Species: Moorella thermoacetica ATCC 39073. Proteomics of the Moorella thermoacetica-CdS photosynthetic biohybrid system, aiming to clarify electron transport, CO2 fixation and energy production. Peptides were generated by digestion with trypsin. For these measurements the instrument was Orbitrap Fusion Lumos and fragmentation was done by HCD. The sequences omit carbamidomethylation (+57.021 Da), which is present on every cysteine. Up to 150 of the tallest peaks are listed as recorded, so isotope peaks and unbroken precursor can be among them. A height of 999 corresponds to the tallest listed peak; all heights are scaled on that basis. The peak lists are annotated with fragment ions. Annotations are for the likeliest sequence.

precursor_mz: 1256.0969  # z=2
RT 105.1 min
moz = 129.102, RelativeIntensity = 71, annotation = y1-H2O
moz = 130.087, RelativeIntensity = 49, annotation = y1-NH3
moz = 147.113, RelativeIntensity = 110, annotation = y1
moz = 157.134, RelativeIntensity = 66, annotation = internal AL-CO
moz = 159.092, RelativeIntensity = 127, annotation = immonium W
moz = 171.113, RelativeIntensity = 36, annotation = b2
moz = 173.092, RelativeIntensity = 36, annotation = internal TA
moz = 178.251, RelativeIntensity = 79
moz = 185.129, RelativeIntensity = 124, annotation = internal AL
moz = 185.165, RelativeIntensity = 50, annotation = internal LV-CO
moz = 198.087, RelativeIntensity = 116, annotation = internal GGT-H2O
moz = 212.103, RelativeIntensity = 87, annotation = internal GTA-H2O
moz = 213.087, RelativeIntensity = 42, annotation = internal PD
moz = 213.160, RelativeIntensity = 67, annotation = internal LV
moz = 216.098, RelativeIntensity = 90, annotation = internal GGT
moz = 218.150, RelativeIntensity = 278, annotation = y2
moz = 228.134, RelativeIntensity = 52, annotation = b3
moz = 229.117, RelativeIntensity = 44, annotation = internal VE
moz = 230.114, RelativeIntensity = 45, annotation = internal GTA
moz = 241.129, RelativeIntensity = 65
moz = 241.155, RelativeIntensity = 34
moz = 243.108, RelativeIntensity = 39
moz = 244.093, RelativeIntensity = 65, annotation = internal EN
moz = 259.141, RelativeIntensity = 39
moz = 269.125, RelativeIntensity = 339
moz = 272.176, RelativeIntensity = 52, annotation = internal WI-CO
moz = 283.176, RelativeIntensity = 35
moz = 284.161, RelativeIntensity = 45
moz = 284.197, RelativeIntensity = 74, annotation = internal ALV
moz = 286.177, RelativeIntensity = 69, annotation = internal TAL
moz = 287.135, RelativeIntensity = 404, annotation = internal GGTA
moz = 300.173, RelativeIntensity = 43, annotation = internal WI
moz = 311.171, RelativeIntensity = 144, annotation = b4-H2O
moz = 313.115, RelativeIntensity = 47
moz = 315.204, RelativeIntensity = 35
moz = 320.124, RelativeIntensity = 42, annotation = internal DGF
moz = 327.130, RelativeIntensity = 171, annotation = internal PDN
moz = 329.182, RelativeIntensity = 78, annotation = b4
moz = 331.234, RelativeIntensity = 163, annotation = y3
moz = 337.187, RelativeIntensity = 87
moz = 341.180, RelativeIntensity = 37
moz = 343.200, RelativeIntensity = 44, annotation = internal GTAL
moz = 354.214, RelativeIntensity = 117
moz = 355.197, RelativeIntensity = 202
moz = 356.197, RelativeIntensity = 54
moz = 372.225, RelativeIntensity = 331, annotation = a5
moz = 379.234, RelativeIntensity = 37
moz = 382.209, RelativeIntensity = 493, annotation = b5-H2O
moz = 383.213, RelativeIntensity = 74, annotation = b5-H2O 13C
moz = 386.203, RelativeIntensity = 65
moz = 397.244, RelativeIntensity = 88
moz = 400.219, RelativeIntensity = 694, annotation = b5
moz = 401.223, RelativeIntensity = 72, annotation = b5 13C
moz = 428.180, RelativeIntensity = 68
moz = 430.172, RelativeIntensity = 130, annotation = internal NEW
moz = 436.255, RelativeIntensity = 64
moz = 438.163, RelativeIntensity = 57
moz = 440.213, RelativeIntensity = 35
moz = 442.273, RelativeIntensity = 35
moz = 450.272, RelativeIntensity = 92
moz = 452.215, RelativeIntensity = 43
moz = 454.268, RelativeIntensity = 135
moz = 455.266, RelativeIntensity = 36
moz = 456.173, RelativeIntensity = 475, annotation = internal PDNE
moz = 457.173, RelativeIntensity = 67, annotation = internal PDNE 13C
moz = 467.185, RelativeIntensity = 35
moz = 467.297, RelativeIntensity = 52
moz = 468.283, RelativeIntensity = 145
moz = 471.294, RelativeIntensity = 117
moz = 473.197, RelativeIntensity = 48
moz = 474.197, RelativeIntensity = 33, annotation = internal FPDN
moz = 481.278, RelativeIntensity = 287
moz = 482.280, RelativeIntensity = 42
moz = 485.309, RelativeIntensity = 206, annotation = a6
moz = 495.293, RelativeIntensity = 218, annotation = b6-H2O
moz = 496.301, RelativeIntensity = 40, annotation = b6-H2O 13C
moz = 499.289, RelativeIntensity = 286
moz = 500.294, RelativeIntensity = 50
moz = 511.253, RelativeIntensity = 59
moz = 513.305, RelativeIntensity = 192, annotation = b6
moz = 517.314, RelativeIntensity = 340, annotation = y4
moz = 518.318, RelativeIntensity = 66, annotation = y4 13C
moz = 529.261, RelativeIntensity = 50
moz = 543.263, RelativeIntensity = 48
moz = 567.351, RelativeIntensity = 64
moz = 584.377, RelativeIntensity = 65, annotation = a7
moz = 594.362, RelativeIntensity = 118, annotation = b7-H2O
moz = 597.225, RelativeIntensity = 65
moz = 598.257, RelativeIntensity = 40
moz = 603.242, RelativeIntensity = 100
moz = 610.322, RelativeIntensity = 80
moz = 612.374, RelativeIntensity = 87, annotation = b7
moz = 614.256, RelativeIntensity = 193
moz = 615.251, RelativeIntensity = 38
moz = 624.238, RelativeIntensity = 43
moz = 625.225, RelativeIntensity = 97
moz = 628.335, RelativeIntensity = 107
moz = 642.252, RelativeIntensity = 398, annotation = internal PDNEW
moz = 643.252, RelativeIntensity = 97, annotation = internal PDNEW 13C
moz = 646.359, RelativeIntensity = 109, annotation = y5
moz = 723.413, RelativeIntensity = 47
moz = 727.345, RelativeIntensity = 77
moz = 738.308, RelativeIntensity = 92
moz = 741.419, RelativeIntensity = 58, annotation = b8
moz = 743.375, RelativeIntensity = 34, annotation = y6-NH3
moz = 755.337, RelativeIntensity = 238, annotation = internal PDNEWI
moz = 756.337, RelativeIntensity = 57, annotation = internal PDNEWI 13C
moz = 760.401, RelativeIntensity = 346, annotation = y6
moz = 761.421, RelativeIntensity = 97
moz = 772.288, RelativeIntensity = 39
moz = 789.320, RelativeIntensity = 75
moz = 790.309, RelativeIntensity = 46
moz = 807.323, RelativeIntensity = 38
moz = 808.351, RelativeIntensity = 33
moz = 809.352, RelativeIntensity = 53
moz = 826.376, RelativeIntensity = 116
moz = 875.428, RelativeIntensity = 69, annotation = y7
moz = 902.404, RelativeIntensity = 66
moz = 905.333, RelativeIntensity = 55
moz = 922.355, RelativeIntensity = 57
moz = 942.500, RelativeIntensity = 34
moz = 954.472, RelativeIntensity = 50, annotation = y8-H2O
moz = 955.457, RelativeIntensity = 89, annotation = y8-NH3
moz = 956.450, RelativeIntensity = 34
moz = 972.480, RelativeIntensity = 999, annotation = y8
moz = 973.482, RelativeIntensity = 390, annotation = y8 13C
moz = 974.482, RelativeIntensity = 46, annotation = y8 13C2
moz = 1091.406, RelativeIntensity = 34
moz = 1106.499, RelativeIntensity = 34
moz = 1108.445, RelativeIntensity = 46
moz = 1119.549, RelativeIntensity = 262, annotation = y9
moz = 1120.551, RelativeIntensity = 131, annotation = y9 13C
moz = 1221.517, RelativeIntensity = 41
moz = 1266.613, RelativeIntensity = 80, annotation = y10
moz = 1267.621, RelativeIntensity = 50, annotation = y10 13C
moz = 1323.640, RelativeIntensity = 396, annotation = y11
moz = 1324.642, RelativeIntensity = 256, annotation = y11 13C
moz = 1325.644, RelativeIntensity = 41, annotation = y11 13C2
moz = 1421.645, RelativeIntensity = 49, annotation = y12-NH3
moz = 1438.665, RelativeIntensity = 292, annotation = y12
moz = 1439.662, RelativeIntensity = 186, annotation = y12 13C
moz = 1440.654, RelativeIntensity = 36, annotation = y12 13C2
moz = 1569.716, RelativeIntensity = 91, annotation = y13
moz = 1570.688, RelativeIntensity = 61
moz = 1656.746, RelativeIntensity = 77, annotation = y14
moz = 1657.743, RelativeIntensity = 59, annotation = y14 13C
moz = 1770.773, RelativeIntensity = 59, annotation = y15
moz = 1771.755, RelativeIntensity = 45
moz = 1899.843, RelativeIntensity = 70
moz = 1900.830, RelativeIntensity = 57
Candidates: {"IGGTALVENSMDGFFPDNEWIAK": "very strong"}
Calculated monoisotopic mass: 2510.1788 Da; Cleavages seen: 21 of 22; From protein: Copper amine oxidase-like protein (Moth_2343, Q2RG10); Position in protein: 588-610; Species: Moorella thermoacetica; Neutral mass: 2510.179 Da; Residues whose order the peaks leave open: I1-G2